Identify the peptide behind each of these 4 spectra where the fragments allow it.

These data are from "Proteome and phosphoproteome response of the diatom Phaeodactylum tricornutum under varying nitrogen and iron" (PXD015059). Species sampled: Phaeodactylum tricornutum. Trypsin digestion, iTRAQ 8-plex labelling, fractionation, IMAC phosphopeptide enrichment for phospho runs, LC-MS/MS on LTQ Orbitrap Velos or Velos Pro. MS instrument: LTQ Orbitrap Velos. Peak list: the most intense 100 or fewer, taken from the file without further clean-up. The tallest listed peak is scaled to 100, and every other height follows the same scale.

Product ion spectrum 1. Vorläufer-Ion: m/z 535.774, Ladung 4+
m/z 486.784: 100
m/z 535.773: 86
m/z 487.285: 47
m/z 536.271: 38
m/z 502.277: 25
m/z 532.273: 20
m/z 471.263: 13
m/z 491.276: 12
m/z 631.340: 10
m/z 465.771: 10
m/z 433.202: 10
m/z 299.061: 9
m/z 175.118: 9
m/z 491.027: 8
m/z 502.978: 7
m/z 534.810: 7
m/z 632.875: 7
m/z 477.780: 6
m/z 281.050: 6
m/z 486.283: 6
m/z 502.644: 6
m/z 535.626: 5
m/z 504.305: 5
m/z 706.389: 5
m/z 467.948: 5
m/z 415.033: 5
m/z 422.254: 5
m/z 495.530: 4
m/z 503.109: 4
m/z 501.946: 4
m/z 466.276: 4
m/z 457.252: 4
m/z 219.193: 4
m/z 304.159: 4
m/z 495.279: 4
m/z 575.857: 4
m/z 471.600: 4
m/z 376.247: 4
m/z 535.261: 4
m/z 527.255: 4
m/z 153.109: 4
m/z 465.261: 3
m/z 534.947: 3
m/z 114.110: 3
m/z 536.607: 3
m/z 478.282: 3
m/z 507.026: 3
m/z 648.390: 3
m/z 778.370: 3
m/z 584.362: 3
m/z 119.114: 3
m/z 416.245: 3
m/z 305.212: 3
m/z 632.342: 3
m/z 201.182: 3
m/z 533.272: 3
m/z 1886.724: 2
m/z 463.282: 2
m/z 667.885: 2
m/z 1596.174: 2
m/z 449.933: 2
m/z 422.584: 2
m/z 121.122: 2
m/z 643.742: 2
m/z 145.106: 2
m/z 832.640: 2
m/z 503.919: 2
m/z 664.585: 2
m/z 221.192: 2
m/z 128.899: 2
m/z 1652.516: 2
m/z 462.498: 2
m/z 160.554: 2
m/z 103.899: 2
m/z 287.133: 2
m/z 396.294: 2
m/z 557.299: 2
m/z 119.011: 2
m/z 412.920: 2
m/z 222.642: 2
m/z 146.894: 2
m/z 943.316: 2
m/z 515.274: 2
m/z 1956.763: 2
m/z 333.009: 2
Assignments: 175.118 [y1 +R]; 304.159 [y2 +E]; 433.202 [y3 +E]; 532.273 [y4 +V]; 631.340 [y5 +V]; 778.370 [y6 +M(+15.99)]; 376.247 [b1 +(+304.21)-A]; 463.282 [b2 +S]; 287.133 [y2-NH3]; 575.857 [b6-H3PO4^2+]; 632.875 [b7-H3PO4^2+]; 706.389 [b8-H3PO4^2+]; 535.773 [precursor^4+]; 305.212 [cleaved tag]; 114.110 [tag reporter]; 119.114 [tag reporter]; 121.122 [tag reporter]; 533.272 [y4 iso1]; 632.342 [y5 iso1]
Best hit: (+304.21)-ASVSK(+304.21)S(+79.97)NM(+15.99)VVEER
Confidence: moderate
Also possible: (+304.21)-ASVS(+79.97)K(+304.21)SNM(+15.99)VVEER, very weak

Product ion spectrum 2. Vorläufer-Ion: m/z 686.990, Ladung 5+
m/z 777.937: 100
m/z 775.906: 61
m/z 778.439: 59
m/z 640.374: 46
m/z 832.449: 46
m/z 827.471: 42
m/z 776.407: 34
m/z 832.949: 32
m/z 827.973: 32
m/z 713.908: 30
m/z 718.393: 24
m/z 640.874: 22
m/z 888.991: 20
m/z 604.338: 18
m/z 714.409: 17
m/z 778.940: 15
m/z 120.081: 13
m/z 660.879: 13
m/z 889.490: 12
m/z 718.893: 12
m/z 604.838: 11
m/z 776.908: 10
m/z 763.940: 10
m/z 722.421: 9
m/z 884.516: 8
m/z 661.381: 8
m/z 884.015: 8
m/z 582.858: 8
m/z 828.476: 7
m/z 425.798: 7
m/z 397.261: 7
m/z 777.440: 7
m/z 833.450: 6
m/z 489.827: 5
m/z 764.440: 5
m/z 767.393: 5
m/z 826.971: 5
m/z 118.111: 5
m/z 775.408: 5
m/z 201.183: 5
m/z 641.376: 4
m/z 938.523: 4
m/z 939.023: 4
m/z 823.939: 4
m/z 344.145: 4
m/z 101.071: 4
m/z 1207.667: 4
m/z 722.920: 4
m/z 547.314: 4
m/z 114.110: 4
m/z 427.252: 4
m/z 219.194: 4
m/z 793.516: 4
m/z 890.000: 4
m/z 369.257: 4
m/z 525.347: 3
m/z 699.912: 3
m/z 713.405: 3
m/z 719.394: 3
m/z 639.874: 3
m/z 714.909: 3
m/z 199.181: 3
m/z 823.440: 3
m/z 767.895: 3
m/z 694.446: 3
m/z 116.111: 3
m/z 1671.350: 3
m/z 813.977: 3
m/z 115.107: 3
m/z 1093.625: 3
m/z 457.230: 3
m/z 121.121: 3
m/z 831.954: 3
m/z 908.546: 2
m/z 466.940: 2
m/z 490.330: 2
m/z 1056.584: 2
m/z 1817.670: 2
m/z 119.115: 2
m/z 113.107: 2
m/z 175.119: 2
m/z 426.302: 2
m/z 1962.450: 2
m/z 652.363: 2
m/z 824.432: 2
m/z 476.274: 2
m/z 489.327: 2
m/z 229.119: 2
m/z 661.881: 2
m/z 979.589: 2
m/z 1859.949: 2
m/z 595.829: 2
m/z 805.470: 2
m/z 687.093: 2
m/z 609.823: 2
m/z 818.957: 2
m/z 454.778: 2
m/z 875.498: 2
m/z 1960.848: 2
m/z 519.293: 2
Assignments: 175.119 [y1 +R]; 694.446 [y3 +SK(+304.21)]; 793.516 [y4 +V]; 397.261 [y4^2+]; 908.546 [y5 +D]; 454.778 [y5^2+]; 979.589 [y6 +A]; 1093.625 [y7 +N]; 547.314 [y7^2+]; 1207.667 [y8 +N]; 604.338 [y8^2+]; 660.879 [y9^2+ +I]; 718.393 [y10^2+ +D]; 775.906 [y11^2+ +D]; 832.449 [y12^2+ +L]; 888.991 [y13^2+ +L]; 938.523 [y14^2+ +V]; 369.257 [b1^2+ +(+304.21)-K(+304.21)]; 425.798 [b2^2+ +I]; 489.827 [b3^2+ +Q]; 525.347 [b4^2+ +A]; 582.858 [b5^2+ +D]; 640.374 [b6^2+ +D]; 713.908 [b7^2+ +F]; 777.937 [b8^2+ +Q]; 827.471 [b9^2+ +V]; 884.015 [b10^2+ +L]; 595.829 [y8-NH3^2+]; 652.363 [y9-NH3^2+]; 767.393 [y11-NH3^2+]; 823.440 [y12-H2O^2+]; 823.939 [y12-NH3^2+]; 818.957 [b9-NH3^2+]; 875.498 [b10-NH3^2+]; 229.119 [LD internal]; 344.145 [LDD internal]; 457.230 [LLDD internal]; 101.071 [immonium Q]; 113.107 [tag reporter]; 114.110 [tag reporter]; 115.107 [tag reporter]; 116.111 [tag reporter]; 118.111 [tag reporter]; 119.115 [tag reporter]; 121.121 [tag reporter]; 426.302 [b2^2+ iso1]; 490.330 [b3^2+ iso1]; 604.838 [y8^2+ iso1]; 640.874 [b6^2+ iso1]; 641.376 [b6^2+ iso2]; 661.381 [y9^2+ iso1]; 661.881 [y9^2+ iso2]; 714.409 [b7^2+ iso1]; 714.909 [b7^2+ iso2]; 718.893 [y10^2+ iso1]; 719.394 [y10^2+ iso2]; 767.895 [y11-NH3^2+ iso1]; 776.407 [y11^2+ iso1]; 776.908 [y11^2+ iso2]; 778.439 [b8^2+ iso1]; 778.940 [b8^2+ iso2]; 824.432 [y12-NH3^2+ iso1]; 827.973 [b9^2+ iso1]; 828.476 [b9^2+ iso2]; 832.949 [y12^2+ iso1]; 833.450 [y12^2+ iso2]; 884.516 [b10^2+ iso1]; 889.490 [y13^2+ iso1]; 890.000 [y13^2+ iso2]; 939.023 [y14^2+ iso1]
Best hit: (+304.21)-K(+304.21)IQADDFQVLLDDINNADVSK(+304.21)R as its M+1 isotope
Confidence: very strong
Monoisotopic mass: 3428.9032 Da
Matched intensity: 88%
Cleavages seen: 20 of 21
Order taken from the database: S20-K21

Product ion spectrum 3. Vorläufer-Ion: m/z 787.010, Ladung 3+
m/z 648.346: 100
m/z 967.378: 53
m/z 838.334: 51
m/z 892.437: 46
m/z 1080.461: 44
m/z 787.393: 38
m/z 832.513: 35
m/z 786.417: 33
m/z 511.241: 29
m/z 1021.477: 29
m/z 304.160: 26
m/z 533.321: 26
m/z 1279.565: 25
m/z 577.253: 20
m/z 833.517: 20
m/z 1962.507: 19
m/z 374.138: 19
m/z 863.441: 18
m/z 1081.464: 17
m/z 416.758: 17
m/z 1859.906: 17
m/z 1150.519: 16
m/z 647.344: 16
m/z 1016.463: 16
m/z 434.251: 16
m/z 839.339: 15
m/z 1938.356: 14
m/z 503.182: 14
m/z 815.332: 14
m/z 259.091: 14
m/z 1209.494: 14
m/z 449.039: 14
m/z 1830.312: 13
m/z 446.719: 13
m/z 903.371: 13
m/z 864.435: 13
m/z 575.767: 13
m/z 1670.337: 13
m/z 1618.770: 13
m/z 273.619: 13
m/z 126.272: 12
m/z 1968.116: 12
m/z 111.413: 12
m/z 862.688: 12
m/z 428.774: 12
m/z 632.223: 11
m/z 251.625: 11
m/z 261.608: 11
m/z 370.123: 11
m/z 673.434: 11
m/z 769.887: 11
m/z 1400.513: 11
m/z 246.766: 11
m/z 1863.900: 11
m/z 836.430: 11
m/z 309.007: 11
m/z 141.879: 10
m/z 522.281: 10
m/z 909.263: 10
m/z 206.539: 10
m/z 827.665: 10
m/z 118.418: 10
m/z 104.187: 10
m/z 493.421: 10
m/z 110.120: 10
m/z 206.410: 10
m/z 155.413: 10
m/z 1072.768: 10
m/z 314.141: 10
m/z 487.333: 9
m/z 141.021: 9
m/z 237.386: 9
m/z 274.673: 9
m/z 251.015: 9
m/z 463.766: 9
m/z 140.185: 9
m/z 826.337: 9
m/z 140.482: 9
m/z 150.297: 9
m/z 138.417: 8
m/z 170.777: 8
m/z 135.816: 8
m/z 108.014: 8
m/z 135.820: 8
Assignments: 304.160 [y2 +ER]; 577.253 [y5 +SAD]; 838.334 [y7 +NM(+15.99)]; 967.378 [y8 +E]; 1080.461 [y9 +L]; 1209.494 [y10 +E]; 434.251 [b1 +(+304.21)-E]; 533.321 [b2 +V]; 648.346 [b3 +D]; 892.437 [b5 +PM(+15.99)]; 1021.477 [b6 +E]; 1150.519 [b7 +E]; 1279.565 [b8 +E]; 903.371 [y8-CH4SO]; 1016.463 [y9-CH4SO]; 864.435 [a5]; 374.138 [PM(+15.99)E internal]; 503.182 [PM(+15.99)EE internal]; 632.223 [PM(+15.99)EEE internal]; 839.339 [y7 iso1]; 1081.464 [y9 iso1]
Best hit: (+304.21)-EVDPM(+15.99)EEELENM(+15.99)SADER
Confidence: moderate
Also possible: (+304.21)-EVDP(+15.99)MEEELENM(+15.99)SADER, very weak

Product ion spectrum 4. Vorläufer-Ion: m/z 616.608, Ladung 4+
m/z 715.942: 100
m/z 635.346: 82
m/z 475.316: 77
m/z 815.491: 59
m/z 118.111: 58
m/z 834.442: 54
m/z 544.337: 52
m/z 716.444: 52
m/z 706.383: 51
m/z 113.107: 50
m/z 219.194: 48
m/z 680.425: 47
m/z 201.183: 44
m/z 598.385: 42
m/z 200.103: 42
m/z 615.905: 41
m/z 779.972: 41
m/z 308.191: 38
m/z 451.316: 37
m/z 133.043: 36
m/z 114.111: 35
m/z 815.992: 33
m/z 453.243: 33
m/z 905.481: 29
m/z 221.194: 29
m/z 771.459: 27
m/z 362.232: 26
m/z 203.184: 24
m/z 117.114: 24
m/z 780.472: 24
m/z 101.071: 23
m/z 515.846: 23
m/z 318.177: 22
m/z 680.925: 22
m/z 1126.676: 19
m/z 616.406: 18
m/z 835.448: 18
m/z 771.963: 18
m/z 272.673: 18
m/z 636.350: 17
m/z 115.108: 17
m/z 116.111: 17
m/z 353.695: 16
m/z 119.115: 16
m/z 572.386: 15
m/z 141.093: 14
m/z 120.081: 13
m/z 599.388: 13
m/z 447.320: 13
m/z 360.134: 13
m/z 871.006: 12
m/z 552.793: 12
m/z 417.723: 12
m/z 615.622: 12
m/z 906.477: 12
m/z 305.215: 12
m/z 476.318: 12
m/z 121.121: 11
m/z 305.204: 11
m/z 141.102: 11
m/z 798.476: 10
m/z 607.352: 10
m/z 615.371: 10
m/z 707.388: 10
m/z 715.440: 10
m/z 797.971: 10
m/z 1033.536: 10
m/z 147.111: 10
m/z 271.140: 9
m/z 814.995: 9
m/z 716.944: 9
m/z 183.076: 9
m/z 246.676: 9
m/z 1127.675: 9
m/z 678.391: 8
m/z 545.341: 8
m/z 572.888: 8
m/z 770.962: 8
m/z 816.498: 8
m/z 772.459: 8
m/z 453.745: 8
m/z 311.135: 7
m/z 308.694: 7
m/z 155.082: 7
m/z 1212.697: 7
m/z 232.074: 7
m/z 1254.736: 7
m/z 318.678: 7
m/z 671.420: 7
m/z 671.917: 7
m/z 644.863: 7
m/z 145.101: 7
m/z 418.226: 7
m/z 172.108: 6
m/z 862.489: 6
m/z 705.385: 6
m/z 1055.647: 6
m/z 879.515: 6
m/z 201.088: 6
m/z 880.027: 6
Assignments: 451.316 [y1 +K(+304.21)]; 598.385 [y2 +F]; 515.846 [y3^2+ +K(+304.21)]; 572.386 [y4^2+ +L]; 680.425 [y6^2+ +ES]; 715.942 [y7^2+ +A]; 779.972 [y8^2+ +Q]; 815.491 [y9^2+ +A]; 879.515 [y10^2+ +Q]; 362.232 [b1 +(+304.21)-G]; 475.316 [b2 +L]; 635.346 [b3 +C(+57.02)]; 706.383 [b4 +A]; 834.442 [b5 +Q]; 905.481 [b6 +A]; 1033.536 [b7 +Q]; 671.420 [y6-H2O^2+]; 770.962 [y8-H2O^2+]; 771.459 [y8-NH3^2+]; 871.006 [y10-NH3^2+]; 447.320 [a2]; 607.352 [a3]; 678.391 [a4]; 172.108 [AQ-CO internal]; 183.076 [AE-H2O internal]; 200.103 [AQ internal]; 201.088 [AE internal]; 232.074 [C(+57.02)A internal]; 271.140 [AQA internal]; 360.134 [C(+57.02)AQ internal]; 101.071 [immonium Q]; 133.043 [immonium C(cam)]; 305.215 [cleaved tag]; 113.107 [tag reporter]; 114.111 [tag reporter]; 115.108 [tag reporter]; 116.111 [tag reporter]; 117.114 [tag reporter]; 118.111 [tag reporter]; 119.115 [tag reporter]; 121.121 [tag reporter]; 476.318 [b2 iso1]; 572.888 [y4^2+ iso1]; 599.388 [y2 iso1]; 636.350 [b3 iso1]; 671.917 [y6-H2O^2+ iso1]; 680.925 [y6^2+ iso1]; 707.388 [b4 iso1]; 716.444 [y7^2+ iso1]; 716.944 [y7^2+ iso2]; 771.963 [y8-NH3^2+ iso1]; 772.459 [y8-NH3^2+ iso2]; 780.472 [y8^2+ iso1]; 815.992 [y9^2+ iso1]; 816.498 [y9^2+ iso2]; 835.448 [b5 iso1]; 880.027 [y10^2+ iso1]; 906.477 [b6 iso1]
Best hit: (+304.21)-GLC(+57.02)AQAQAESLK(+304.21)FK(+304.21)
Confidence: very strong
Monoisotopic mass: 2462.4083 Da
Matched intensity: 69%
Cleavages seen: 12 of 13
Order taken from the database: E9-S10